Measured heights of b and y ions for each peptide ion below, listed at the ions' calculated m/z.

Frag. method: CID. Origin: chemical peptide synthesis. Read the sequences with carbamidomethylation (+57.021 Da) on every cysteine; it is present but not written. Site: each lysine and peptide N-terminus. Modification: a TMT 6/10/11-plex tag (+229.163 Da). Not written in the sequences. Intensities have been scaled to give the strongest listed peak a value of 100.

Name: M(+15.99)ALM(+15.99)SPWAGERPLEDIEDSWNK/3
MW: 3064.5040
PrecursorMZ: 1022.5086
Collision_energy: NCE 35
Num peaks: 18
376.2757 14 y1
763.4300 86 y4
865.9492 29 y12++
878.4570 14 y5
915.9576 29 b14++
958.9812 29 y14++
973.4711 86 b15++
994.4998 29 y15++
1007.4995 14 y6
1094.5344 14 b17++
1120.5836 100 y7
1136.0658 29 y17++
1152.0479 57 b18++
1235.6106 29 y8
1253.0995 14 y19++
1345.1602 29 y21++
1345.6250 14 b21++
1574.7899 14 y11

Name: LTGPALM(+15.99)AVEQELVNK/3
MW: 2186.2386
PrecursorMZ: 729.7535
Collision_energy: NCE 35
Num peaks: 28
343.2543 8 b1
351.7392 1 y4++
376.2757 53 y1
416.2605 1 y5++
444.3019 4 b2
480.2898 3 y6++
490.3187 100 y2
501.3234 10 b3
544.8111 3 y7++
589.3871 45 y3
594.3453 3 y8++
598.3762 22 b4
629.8638 3 y9++
669.4133 8 b5
702.4711 44 y4
703.3815 15 y10++
759.9236 3 y11++
782.4974 10 b6
831.5137 9 y5
843.9685 1 y13++
929.5328 10 b7
959.5723 5 y6
1000.5699 8 b8
1088.6149 4 y7
1099.6383 24 b9
1228.6809 12 b10
1356.7395 1 b11
1485.7821 1 b12

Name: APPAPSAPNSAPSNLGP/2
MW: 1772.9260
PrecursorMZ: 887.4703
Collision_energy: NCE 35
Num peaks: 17
301.2073 32 b1
400.2191 3 y4
566.3500 50 b4
584.3038 58 y6
655.3409 5 y7
742.3730 5 y8
750.4348 13 b6
821.4719 71 b7
856.4159 8 y9
953.4687 32 y10
1024.5059 5 y11
1032.5675 8 b9
1119.5996 5 b10
1190.6367 100 b11
1208.5906 32 y13
1473.7333 58 y16
1488.7644 5 b14

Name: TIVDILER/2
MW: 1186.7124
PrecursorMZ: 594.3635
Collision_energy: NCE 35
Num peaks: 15
175.1190 9 y1
304.1616 2 y2
331.2179 10 b1
372.7162 1 y6++
417.2456 4 y3
444.3019 9 b2
530.3297 100 y4
543.3704 8 b3
645.3566 3 y5
658.3973 91 b4
744.4250 5 y6
771.4814 14 b5
857.5091 5 y7
884.5654 6 b6
1013.6080 7 b7

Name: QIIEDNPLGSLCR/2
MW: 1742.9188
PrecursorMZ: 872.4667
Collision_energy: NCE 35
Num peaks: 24
335.1496 2 y2
358.2288 21 b1
401.7156 1 y7++
448.2337 2 y3
471.3128 21 b2
535.2657 2 y4
584.3969 14 b3
592.2872 8 y5
705.3712 2 y6
713.4395 16 b4
802.4240 19 y7
828.4664 99 b5
916.4669 100 y8
942.5094 19 b6
1031.4939 19 y9
1039.5621 3 b7
1152.6462 9 b8
1160.5365 20 y10
1209.6677 4 b9
1273.6205 28 y11
1296.6997 3 b10
1386.7046 23 y12
1409.7838 2 b11
1569.8145 6 b12

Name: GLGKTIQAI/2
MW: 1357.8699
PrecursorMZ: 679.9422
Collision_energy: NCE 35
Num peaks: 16
287.1917 2 b1
331.1976 1 y3
400.2757 4 b2
407.7812 4 b4++
444.2816 4 y4
457.2972 3 b3
458.3050 13 b5++
514.8470 30 b6++
578.8763 100 b7++
614.3949 80 b8++
814.5551 2 b4
902.5872 1 y6
915.6028 2 b5
959.6087 5 y7
1028.6869 5 b6
1072.6927 3 y8